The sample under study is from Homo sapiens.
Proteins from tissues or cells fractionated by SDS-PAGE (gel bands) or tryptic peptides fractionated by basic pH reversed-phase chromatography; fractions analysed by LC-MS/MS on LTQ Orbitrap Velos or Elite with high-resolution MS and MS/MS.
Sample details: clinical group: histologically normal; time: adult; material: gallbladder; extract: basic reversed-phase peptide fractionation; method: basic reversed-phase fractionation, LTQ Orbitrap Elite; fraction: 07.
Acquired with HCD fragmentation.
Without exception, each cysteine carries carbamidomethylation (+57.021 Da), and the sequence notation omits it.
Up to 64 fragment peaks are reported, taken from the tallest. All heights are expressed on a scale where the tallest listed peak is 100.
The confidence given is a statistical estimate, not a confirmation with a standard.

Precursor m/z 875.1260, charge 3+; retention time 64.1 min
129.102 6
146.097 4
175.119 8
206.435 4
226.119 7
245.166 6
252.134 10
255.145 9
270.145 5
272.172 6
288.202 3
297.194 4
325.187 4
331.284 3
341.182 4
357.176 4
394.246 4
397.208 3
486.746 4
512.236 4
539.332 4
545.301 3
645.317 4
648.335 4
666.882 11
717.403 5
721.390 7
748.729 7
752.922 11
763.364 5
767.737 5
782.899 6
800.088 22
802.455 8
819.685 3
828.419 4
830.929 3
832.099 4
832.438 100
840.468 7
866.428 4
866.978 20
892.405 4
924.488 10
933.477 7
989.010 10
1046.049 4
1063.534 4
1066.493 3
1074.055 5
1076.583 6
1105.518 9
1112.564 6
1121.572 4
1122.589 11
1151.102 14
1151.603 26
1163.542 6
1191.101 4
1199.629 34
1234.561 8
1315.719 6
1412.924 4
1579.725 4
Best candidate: GAPPGPGLEDEVATPAAPRPGFPAVPR
Match confidence: very strong, 99%
Calculated mass: 2622.3554 Da; Precursor error: +0.3 ppm; Share of listed intensity explained: 69%; Protein match: Perilipin-1 (PLIN1, O60240); Position in protein: 463-489; Organism: Homo sapiens; Precursor neutral mass: 2622.356 Da; Order not fixed by the main ion series: G1-A2, G7-L8, P15-R19, P20-F22, P23-V25
Assignments: y1 (175.119), b3 (226.119), int PPG (252.134), y2-NH3 (255.145), int ATP (270.145), y2 (272.172), int GPGL (325.187), int ATPA (341.182), int PGLE (397.208), int PGLED (512.236), y5 (539.332), y13++ (666.882), y14++ (717.403), y15++ (752.922), y24+++ (800.088), y16++ (802.455), y25+++ (832.438), y8 (840.468), y17++ (866.978), y18++ (924.488), y19++ (989.010), y21++ (1074.055), y10-NH3 (1076.583), y22++ (1122.589), y23++ (1151.102), y23++ isotope (1151.603), y24-NH3++ (1191.101), y24++ (1199.629), y13-NH3 (1315.719)